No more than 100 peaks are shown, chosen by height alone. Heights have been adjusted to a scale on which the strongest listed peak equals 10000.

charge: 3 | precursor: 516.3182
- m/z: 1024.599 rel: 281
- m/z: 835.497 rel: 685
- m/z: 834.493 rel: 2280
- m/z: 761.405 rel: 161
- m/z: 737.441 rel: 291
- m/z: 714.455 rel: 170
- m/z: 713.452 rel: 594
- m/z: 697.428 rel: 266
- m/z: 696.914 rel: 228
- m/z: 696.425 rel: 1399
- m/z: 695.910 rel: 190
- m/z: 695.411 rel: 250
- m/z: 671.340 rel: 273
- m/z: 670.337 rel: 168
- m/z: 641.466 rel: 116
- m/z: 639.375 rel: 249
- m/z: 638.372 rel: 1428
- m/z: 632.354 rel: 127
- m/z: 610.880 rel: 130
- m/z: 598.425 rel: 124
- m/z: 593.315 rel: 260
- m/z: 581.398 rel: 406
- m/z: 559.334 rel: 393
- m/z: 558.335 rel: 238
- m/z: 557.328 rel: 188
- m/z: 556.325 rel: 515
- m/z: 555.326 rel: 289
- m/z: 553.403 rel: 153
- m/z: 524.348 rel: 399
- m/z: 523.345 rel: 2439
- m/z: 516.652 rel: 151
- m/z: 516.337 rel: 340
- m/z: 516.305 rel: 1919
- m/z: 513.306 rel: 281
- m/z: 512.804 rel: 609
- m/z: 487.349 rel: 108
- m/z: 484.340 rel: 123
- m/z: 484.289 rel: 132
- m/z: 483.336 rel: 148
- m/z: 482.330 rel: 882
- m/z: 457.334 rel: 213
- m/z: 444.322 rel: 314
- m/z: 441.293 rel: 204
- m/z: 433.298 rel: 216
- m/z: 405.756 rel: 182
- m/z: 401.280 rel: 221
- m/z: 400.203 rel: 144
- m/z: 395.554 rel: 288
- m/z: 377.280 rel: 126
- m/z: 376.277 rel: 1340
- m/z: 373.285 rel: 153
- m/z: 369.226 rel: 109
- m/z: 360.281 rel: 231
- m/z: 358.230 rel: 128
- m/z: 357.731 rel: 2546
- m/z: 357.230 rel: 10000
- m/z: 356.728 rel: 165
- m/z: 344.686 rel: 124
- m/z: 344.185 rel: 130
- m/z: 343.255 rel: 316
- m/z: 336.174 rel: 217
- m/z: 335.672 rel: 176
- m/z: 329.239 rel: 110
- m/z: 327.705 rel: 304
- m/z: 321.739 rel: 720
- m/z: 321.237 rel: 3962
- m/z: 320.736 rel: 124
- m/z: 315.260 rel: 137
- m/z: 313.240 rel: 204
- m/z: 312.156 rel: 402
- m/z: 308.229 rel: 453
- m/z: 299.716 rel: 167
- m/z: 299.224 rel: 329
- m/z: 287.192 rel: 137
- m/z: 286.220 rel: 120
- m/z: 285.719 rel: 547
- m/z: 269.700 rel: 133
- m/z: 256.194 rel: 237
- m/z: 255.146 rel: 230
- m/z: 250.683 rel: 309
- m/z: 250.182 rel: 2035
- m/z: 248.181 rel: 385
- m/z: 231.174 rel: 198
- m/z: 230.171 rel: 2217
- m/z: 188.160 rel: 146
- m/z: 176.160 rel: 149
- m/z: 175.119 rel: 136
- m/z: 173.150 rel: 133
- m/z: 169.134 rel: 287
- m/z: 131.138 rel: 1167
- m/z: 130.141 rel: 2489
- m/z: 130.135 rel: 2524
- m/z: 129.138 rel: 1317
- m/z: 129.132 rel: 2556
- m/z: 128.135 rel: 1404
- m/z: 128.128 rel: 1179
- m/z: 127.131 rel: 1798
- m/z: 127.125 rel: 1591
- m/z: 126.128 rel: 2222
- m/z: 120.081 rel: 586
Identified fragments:
376.277  y1
523.345  y2
638.372  y3
737.441  y4
369.226  y4(2+)
834.493  y5
343.255  b1
250.182  b2(2+)
598.425  b3
299.716  b3(2+)
713.452  b4
357.230  b4(2+)
405.756  b5(2+)
1024.599  b7
512.804  b7(2+)
482.330  b2-NH3
581.398  b3-NH3
696.425  b4-NH3
315.260  a1
312.156  int(VDP)
120.081  imm. F
230.171  whole tag
126.128  tag reporter
127.125  tag reporter
127.131  tag reporter
128.128  tag reporter
128.135  tag reporter
129.132  tag reporter
129.138  tag reporter
130.135  tag reporter
130.141  tag reporter
131.138  tag reporter
231.174  whole tag iso1
250.683  b2(2+) iso1
357.731  b4(2+) iso1
358.230  b4(2+) iso2
377.280  y1 iso1
483.336  b2-NH3 iso1
513.306  b7(2+) iso1
524.348  y2 iso1
639.375  y3 iso1
697.428  b4-NH3 iso1
714.455  b4 iso1
835.497  y5 iso1
Proposed sequence: [TMT6plex]-LRVDPVN[Deamidated]FK[TMT6plex]
Match probability: 0.99
Other possibilities: none close
Molecular formula: C66[13C]8H121N15[15N]2O18; Cleavages seen: 8 of 8; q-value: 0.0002

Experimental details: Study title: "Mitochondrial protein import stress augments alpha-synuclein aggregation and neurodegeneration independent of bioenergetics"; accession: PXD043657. The biological material was derived from Mus musculus. Sample details: material: spinal cord, Triton X-100 insoluble fraction; extract: 0.5% Triton X-100 insoluble fraction. Enzymatic digestion was performed using trypsin. Analysis was carried out on Orbitrap Fusion Lumos.